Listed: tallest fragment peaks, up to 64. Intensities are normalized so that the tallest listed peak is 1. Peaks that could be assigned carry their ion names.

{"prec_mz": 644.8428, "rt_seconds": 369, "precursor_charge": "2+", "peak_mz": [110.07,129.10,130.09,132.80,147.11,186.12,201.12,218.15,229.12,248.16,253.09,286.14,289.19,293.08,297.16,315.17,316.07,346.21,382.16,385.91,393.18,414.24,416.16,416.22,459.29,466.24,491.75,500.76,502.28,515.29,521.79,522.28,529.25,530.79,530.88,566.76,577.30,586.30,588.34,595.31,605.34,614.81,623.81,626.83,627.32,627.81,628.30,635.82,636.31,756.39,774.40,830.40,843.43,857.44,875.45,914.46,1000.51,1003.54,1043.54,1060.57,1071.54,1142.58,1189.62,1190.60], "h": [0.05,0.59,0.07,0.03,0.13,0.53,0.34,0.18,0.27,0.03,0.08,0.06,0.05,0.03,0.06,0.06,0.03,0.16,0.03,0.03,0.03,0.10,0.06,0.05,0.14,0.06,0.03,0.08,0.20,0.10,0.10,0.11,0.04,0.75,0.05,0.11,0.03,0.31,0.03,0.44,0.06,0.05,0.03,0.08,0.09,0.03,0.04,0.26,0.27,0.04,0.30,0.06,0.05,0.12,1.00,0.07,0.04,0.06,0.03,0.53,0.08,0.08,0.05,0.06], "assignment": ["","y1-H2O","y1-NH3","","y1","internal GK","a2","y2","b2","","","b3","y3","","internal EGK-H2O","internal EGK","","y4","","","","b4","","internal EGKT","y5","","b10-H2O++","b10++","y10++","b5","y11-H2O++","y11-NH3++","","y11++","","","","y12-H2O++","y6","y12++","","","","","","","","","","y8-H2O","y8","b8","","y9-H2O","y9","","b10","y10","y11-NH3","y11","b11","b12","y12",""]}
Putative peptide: VEGKTEGELGAAK
Posterior probability: 0.99
Competing matches: none close
Molecular formula: C54H93N15O21
Cleavages seen: 11 of 12
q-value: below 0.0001
Species: Acididesulfobacillus acetoxydans
Residues whose order the peaks leave open: E6-G7

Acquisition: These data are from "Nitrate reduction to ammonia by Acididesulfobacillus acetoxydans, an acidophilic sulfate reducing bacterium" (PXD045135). organism=Acididesulfobacillus acetoxydans. Recorded for this sample: strain: DSM 29876; material: cells; medium: anoxic basal medium with glycerol and yeast extract; time: mid-exponential phase; treatment: nitrate as electron acceptor (20 mM nitrate). Peptides were generated by digestion with trypsin. Run on Orbitrap Exploris 480, fragmented with HCD.